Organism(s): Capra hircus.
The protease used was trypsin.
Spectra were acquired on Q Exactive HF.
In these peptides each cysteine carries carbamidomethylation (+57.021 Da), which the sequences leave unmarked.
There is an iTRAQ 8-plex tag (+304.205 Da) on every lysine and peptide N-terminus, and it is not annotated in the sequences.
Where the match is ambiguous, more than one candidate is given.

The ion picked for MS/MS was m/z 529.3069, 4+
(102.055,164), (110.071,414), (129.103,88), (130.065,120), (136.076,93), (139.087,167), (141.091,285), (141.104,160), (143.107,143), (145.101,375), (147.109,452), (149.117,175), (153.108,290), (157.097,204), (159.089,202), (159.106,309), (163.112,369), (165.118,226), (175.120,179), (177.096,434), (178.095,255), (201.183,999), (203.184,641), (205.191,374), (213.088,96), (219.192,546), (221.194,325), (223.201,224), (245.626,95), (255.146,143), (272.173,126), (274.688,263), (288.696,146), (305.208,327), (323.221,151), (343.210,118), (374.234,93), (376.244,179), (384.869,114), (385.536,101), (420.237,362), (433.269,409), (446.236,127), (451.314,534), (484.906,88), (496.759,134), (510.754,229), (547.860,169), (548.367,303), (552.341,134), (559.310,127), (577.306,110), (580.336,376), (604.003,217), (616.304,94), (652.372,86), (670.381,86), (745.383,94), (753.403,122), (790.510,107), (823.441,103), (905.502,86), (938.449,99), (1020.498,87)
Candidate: N[Deamidated]RWEEPNKK
Assignment confidence: 70%
Close rivals: none of these (30%)
Precursor neutral mass: 2113.198 Da
Identified fragments:
* 102.055 = imm E
* 159.089 = imm W
* 420.237 = b(1)
* 446.236 = b(4)++
* 451.314 = y(1)
* 510.754 = b(5)++
* 547.860 = y(4)++
* 559.310 = b(2)-NH3
* 616.304 = b(7)++
* 745.383 = b(3)-NH3
* 823.441 = b(8)-H2O++
* 1020.498 = b(5)